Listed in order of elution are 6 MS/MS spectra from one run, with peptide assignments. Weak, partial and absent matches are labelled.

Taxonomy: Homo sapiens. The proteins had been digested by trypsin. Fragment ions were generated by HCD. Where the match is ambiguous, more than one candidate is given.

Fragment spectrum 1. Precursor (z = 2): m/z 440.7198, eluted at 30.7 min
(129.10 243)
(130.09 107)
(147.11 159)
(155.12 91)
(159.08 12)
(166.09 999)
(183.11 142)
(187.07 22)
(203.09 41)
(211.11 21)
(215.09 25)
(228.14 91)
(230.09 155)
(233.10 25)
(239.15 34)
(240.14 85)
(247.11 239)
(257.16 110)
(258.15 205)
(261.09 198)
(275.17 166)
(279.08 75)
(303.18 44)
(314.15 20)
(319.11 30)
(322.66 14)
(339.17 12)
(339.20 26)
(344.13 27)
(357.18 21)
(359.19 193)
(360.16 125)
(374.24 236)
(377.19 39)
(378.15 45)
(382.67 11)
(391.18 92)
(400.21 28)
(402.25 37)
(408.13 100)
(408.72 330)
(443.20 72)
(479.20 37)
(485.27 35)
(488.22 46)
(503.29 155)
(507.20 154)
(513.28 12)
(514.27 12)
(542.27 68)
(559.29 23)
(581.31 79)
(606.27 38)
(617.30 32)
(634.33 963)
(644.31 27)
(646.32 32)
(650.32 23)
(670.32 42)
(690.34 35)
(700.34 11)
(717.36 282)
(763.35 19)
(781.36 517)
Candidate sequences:
1. VM(+15.99)MEVQK (very high, 99%)
PTMs: oxidation on M2
Calculated mass: 879.4194 Da
Precursor error: +6.4 ppm
Bonds covered: 6 of 6
Protein: Mediator of RNA polymerase II transcription subunit 7 (MED7, O43513)
Identified fragments: 147.11 y1, 275.17 y2, 374.24 y3, 503.29 y4, 634.33 y5, 781.36 y6, 391.18 y6++, 247.11 b2, 378.15 b3, 507.20 b4, 606.27 b5, 129.10 y1-H2O, 130.09 y1-NH3, 257.16 y2-H2O, 258.15 y2-NH3, 485.27 y4-H2O, 617.30 y5-NH3, 717.36 y6-CH4SO, 763.35 y6-H2O, 359.19 y6-CH4SO++, 382.67 y6-NH3++, 183.11 b2-CH4SO, 314.15 b3-CH4SO, 443.20 b4-CH4SO, 542.27 b5-CH4SO, 670.32 b6-CH4SO, 479.20 a4, 408.72 p-CH4SO++, 228.14 internal VQ, 233.10 internal ME-CO, 261.09 internal ME, 279.08 internal M(+15.99)M, 339.17 internal EVQ-H2O, 357.18 internal EVQ, 360.16 internal MEV, 408.13 internal M(+15.99)ME, 488.22 internal MEVQ

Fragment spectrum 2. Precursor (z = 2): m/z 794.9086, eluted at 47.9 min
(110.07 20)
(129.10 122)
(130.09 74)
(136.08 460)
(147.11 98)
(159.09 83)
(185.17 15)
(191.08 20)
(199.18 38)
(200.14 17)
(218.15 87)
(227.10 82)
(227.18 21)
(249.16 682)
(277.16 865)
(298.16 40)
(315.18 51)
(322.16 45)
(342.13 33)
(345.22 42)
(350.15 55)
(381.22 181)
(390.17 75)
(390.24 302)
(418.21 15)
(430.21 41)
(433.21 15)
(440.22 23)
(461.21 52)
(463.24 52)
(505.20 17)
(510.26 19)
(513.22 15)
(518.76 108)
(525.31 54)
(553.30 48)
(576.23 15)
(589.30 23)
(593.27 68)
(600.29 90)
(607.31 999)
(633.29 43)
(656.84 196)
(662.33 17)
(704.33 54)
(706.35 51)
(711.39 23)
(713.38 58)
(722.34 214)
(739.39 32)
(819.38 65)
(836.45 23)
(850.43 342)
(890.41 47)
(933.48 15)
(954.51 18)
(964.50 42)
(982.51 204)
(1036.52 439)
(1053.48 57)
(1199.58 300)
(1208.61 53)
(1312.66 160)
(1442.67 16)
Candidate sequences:
1. YLLYWKDPEYAK (very high, 99%)
PTMs: none
Calculated mass: 1587.7973 Da
Precursor error: +3.3 ppm
Bonds covered: 11 of 11
Protein: Mediator of RNA polymerase II transcription subunit 31 (MED31, Q9Y3C7)
Identified fragments: 147.11 y1, 218.15 y2, 381.22 y3, 510.26 y4, 607.31 y5, 722.34 y6, 850.43 y7, 1036.52 y8, 518.76 y8++, 1199.58 y9, 600.29 y9++, 1312.66 y10, 656.84 y10++, 713.38 y11++, 277.16 b2, 390.24 b3, 553.30 b4, 739.39 b5, 982.51 b7, 1208.61 b9, 129.10 y1-H2O, 130.09 y1-NH3, 200.14 y2-H2O, 589.30 y5-H2O, 704.33 y6-H2O, 964.50 b7-H2O, 249.16 a2, 525.31 a4, 711.39 a5, 199.18 internal LL-CO, 227.10 internal PE, 227.18 internal LL, 315.18 internal WK, 322.16 internal YW-CO, 342.13 internal DPE, 350.15 internal YW, 390.17 internal PEY, 430.21 internal WKD, 461.21 internal PEYA, 463.24 internal LYW, 505.20 internal DPEY, 593.27 internal YWKD, 136.08 Imm-Y, 159.09 Imm-W

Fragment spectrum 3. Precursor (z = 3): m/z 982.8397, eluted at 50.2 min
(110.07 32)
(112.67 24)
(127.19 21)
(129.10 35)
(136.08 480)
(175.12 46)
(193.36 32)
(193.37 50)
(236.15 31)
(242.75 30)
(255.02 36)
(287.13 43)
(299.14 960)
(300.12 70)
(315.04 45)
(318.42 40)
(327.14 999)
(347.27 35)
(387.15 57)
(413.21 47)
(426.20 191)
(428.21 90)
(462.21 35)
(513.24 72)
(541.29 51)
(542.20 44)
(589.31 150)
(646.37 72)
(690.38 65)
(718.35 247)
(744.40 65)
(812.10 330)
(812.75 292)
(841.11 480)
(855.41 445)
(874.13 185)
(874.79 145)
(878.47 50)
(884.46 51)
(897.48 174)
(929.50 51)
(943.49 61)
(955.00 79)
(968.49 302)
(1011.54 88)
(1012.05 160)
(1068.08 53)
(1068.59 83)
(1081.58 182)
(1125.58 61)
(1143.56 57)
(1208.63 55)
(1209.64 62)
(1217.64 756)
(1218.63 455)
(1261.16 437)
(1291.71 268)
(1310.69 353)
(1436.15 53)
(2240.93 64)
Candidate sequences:
1. YYVSPSDLLDDKTASPIILHENNVSR (very high, 99%)
PTMs: none
Calculated mass: 2945.4771 Da
Precursor error: +6.9 ppm
Bonds covered: 14 of 25
Protein: Mediator of RNA polymerase II transcription subunit 1 (MED1, Q15648)
Identified fragments: 175.12 y1, 589.31 y5, 718.35 y6, 855.41 y7, 428.21 y7++, 968.49 y8, 1081.58 y9, 541.29 y9++, 1291.71 y11, 646.37 y11++, 897.48 y16++, 955.00 y17++, 1011.54 y18++, 1068.08 y19++, 1217.64 y22++, 1261.16 y23++, 841.11 y23+++, 1310.69 y24++, 874.13 y24+++, 327.14 b2, 426.20 b3, 513.24 b4, 1208.63 y22-H2O++, 299.14 a2, 413.21 internal PSDL, 110.07 Imm-H, 136.08 Imm-Y, 1012.05 y18++ isotope, 1068.59 y19++ isotope

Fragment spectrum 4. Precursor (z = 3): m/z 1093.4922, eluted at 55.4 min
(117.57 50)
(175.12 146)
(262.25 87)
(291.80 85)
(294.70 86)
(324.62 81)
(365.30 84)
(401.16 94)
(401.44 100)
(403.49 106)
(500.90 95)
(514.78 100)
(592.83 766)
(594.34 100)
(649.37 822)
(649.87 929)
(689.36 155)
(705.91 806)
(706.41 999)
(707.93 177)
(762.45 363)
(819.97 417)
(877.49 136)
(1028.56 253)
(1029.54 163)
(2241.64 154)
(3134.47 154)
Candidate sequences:
1. DSYMM(+15.99)FGNQFQC(+57.02)DDLIIRPLESQGIER (low, 50%)
2. DSYM(+15.99)MFGNQFQC(+57.02)DDLIIRPLESQGIER (low, 40%)
Protein: Mediator of RNA polymerase II transcription subunit 7 (MED7, O43513)
Identified fragments under the best match: 175.12 y1, 689.36 y6, 514.78 y9++, 592.83 y10++, 649.37 y11++, 705.91 y12++, 762.45 y13++, 819.97 y14++, 877.49 y15++, 649.87 y11++ isotope, 706.41 y12++ isotope

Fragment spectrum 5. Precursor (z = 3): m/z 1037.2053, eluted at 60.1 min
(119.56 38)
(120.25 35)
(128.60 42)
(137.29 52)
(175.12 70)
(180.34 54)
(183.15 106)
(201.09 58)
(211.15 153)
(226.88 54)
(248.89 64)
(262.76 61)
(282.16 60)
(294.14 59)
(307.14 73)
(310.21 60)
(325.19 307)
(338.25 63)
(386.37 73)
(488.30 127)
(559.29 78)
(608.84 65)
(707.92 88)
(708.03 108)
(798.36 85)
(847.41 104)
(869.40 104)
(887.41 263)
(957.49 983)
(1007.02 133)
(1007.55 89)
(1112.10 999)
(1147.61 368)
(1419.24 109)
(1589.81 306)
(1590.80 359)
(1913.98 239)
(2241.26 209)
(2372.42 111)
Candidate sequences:
1. GTAETDQLAPIVPLNPGDLTFLGGEDGQKR (low, 60%)
Identified fragments: 175.12 y1, 488.30 y4, 1589.81 y15, 1913.98 y18, 957.49 y18++, 1007.02 y19++, 1112.10 y21++, 1147.61 y22++, 887.41 b9, 798.36 b8-H2O, 869.40 b9-H2O, 183.15 internal PI-CO, 201.09 internal AE, 211.15 internal PI, 310.21 internal PIV, 325.19 internal PLN

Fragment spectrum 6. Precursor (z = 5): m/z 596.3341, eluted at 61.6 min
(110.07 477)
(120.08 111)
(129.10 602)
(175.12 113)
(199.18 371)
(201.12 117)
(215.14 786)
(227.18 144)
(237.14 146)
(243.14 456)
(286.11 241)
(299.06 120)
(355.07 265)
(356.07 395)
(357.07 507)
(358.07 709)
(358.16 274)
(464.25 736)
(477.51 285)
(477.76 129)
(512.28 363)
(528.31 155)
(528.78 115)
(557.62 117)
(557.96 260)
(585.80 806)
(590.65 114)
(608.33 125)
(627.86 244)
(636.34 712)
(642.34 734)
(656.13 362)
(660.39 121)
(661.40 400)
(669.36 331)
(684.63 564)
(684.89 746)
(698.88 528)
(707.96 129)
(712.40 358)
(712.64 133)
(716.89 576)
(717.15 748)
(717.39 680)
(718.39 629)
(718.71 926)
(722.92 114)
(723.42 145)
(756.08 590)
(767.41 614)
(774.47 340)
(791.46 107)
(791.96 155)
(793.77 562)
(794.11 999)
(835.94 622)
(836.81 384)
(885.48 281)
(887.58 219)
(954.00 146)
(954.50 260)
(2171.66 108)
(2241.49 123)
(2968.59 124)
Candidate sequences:
1. LEDLKLLFVHVHHLINEYRPHQAR (very high, 99%)
PTMs: none
Calculated mass: 2976.6199 Da
Precursor error: +4.8 ppm
Bonds covered: 17 of 23
Protein: Mediator of RNA polymerase II transcription subunit 7 (MED7, O43513)
Identified fragments: 175.12 y1, 608.33 y5, 464.25 y7++, 528.78 y8++, 585.80 y9++, 642.34 y10++, 698.88 y11++, 767.41 y12++, 835.94 y13++, 557.62 y13+++, 885.48 y14++, 590.65 y14+++, 954.00 y15++, 636.34 y15+++, 669.36 y16+++, 718.39 y17+++, 756.08 y18+++, 793.77 y19+++, 243.14 b2, 358.16 b3, 722.92 b12++, 791.46 b13++, 215.14 a2, 199.18 internal LL-CO, 227.18 internal LL, 237.14 internal VH, 110.07 Imm-H, 120.08 Imm-F, 718.71 y17+++ isotope, 723.42 b12++ isotope, 791.96 b13++ isotope, 794.11 y19+++ isotope, 954.50 y15++ isotope